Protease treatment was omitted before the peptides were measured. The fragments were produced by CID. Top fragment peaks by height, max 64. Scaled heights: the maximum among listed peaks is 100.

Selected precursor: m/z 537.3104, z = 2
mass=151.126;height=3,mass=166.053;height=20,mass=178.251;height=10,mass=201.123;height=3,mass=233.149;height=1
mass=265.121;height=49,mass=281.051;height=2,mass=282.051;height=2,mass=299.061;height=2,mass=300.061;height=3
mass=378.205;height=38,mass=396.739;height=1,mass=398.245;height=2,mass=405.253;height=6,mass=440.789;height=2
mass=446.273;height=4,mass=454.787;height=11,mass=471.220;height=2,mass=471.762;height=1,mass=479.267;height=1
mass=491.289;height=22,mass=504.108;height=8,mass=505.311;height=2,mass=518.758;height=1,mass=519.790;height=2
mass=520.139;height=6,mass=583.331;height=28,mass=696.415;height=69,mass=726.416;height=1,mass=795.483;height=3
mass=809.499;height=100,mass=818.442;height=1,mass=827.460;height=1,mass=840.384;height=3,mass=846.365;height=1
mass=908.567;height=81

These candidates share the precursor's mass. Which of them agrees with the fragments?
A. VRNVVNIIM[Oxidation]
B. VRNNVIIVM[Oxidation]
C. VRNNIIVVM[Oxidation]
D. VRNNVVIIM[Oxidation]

Answer: B, VRNNVIIVM[Oxidation]. b and y ion matches: 6 for A, 11 for B, 7 for C and 8 for D.

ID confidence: very strong, 99%
Assignments: [(166.053, "y1"), (201.123, "y2-64"), (265.121, "y2"), (378.205, "y3"), (396.739, "b7-17^2"), (405.253, "b7^2"), (446.273, "b8-17^2"), (454.787, "b8^2"), (479.267, "y8-17^2"), (491.289, "y4"), (505.311, "p-64^2"), (583.331, "b5"), (696.415, "b6"), (809.499, "b7"), (818.442, "y7"), (908.567, "b8")]